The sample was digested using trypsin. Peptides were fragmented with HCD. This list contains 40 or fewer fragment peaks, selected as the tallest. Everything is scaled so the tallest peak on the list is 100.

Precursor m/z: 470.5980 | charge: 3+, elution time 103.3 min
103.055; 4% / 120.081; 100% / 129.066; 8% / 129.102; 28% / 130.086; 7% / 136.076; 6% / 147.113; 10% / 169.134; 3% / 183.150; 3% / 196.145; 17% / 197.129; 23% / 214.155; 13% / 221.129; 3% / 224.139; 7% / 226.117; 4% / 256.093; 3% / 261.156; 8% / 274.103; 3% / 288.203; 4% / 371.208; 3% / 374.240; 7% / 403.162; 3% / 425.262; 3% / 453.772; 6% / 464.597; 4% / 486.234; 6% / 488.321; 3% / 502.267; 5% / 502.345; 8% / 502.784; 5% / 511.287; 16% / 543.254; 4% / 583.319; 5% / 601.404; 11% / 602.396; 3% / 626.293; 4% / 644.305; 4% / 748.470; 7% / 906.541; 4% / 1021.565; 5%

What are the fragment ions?
147.11: y1 +K
261.16: y2 +N
374.24: y3 +L
601.40: y5 +VK
748.47: y6 +F
425.26: y7^2 +T
906.54: y8 +G
453.77: y8^2
1021.57: y9 +N[Deamidated]
511.29: y9^2
129.10: y1-H2O
130.09: y1-NH3
224.14: b2-H2O
371.21: b3-H2O
486.23: b4-H2O
543.25: b5-H2O
644.31: b6-H2O
214.16: a2
464.60: precursor-H2O^3
256.09: N[Deamidated]GT-H2O internal
274.10: N[Deamidated]GT internal
488.32: FVKL internal
120.08: imm F

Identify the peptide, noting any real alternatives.
- QIFN[Deamidated]GTFVKLNK (prob. 99%)

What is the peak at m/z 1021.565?
The signal at m/z 1021.565 corresponds to y9, namely the last 9 residues (NGTFVKLNK), charge 1+.

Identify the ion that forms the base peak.
That's imm F at m/z 120.081, in other words the immonium ion of phenylalanine.